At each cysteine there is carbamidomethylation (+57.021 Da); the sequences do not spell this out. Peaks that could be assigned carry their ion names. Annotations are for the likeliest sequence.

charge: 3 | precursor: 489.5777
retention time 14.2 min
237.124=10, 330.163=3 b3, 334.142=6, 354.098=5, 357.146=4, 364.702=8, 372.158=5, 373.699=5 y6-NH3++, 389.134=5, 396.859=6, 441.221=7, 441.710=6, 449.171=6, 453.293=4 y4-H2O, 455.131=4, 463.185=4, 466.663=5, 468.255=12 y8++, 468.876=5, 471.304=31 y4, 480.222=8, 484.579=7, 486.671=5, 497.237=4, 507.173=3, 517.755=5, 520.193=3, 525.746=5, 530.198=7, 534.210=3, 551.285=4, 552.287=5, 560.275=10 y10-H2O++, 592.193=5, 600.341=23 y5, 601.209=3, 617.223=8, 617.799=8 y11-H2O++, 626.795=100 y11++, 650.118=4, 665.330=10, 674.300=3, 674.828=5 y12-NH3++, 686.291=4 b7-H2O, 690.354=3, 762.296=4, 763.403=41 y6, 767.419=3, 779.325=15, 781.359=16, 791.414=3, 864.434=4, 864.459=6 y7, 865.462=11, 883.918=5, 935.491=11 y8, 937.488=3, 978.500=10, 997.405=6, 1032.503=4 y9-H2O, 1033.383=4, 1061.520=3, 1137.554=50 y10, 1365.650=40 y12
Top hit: TLDSDATYEPAKR (very strong, 99%)
Modified residues: none | Elemental formula: C62H99N17O24 | Calculated mass: 1465.7049 Da | Bond coverage: 8 of 12 | Observed mass: 1465.711 Da | Order taken from the database: S4-D5, P10-R13

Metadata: Source species: Arabidopsis thaliana. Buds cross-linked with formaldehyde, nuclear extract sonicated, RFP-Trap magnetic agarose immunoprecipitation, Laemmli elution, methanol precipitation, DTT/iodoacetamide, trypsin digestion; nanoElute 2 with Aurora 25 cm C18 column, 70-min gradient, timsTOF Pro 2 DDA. Sample details: material: flower buds; genotype: pPCNA1-PCNA1-TagRFP expressing; treatment: pull-down with RFP-Trap; extract: formaldehyde cross-linked RFP-Trap immunoprecipitate. Proteins were subjected to digestion with trypsin. Which instrument? timsTOF Pro 2.